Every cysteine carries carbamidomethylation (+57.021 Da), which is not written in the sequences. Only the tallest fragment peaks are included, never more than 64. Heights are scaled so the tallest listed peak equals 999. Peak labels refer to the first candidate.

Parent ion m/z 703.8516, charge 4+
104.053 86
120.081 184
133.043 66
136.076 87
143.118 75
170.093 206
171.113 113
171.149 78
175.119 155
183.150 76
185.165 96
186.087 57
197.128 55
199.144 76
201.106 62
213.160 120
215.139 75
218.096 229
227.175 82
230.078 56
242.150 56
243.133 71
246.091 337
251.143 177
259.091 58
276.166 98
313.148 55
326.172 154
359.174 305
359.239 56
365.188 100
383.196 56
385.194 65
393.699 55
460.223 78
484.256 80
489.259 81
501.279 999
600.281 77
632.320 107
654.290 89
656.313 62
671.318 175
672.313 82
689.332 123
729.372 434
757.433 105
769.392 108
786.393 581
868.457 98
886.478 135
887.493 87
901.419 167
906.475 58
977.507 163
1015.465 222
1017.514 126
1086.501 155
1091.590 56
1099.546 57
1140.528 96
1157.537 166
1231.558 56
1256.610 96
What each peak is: 175.119 y1 +R; 276.166 y2 +T; 501.279 y4 +PQ; 251.143 y4(2+); 632.320 y5 +M; 729.372 y6 +P; 365.188 y6(2+); 393.699 y7(2+) +G; 901.419 y8 +D; 1015.465 y9 +N; 1086.501 y10 +A; 1157.537 y11 +A; 1256.610 y12 +V; 246.091 b2 +NM; 359.174 b3 +I; 460.223 b4 +T; 689.332 b7 +GTA; 484.256 y4-17; 600.281 b6-18; 671.318 b7-18; 218.096 a2; 143.118 int(VA-28); 171.113 int(VA); 171.149 int(VV-28); 185.165 int(LV-28); 186.087 int(AN); 197.128 int(IT-18); 199.144 int(VV); 213.160 int(LV); 215.139 int(IT); 227.175 int(IL); 230.078 int(ND); 242.150 int(VAA); 326.172 int(PLD); 383.196 int(PLDG); 104.053 M immonium; 133.043 C(cam) immonium
Top candidate: NMITGTAPLDGCILVVAANDGPMPQTR [99%]
Protein match: Elongation factor Tu, mitochondrial (TUFM, P49411); Precursor neutral mass: 2811.377 Da

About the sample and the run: Species: Homo sapiens. Sample details: material: colorectal tissue, microdissected cells (FFPE); clinical group: cancer. enzyme=trypsin. Fragmentation was done with HCD.